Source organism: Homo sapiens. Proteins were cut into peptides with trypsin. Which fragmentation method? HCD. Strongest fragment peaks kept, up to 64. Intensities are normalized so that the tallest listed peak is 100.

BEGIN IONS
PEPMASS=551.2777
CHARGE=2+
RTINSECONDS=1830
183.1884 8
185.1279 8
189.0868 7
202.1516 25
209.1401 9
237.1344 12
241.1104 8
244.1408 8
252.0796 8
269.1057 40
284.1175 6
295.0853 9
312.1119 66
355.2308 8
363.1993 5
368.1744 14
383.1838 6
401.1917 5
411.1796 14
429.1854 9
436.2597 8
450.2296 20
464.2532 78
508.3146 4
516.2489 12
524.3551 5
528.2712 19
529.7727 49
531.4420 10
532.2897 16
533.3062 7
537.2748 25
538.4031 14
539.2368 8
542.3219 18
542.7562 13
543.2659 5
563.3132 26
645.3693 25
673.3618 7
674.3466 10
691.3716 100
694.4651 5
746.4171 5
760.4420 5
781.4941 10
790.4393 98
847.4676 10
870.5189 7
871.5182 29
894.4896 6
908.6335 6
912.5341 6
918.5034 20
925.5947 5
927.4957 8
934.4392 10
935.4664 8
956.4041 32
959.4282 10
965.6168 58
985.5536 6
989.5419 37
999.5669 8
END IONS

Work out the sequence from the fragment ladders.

The precursor appears at m/z 551.2777 with charge 2+; its neutral mass is 1100.541 Da.

y ladder as read from the C-terminus, with water plus a proton (19.018) as the base:
y? 363.1993: +344.1815 = a stretch that the mass alone does not identify
y? 450.2296: +87.0303 = S
y? 563.3132: +113.0836 = L/I
y? 691.3716: +128.0584 = Q
y? 790.4393: +99.0677 = V
y? 927.4957: +137.0564 = H
Remainder from the last y ion to MH+: 174.05 = a gap consistent with S + S

Reading the b ions from the N-terminus, with a proton (1.007) as the start:
b? 312.1119: +311.1046 = a stretch that the mass alone does not identify
b? 411.1796: +99.0677 = V
b? 539.2368: +128.0572 = Q

Sequence with mass gaps: {174.05}HVQLS{344.1815}. I and L are not distinguished.

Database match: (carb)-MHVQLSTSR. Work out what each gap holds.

The gap of 174.05 is (carb)-M, calculated 174.046.
The gap of 344.1815 is TSR, calculated 344.181.
Peptide mass: 1100.540 Da (calculated).

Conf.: 99%
Fragment matches: 189.0868 is int. ST, 209.1401 is int. HV-CO, 237.1344 is int. HV, 244.1408 is y2-H2O, 284.1175 is a2, 312.1119 is b2, 363.1993 is y3, 383.1838 is a3, 411.1796 is b3, 450.2296 is y4, 464.2532 is y8(2+), 539.2368 is b4, 563.3132 is y5, 673.3618 is y6-H2O, 674.3466 is y6-NH3, 691.3716 is y6, 790.4393 is y7, 927.4957 is y8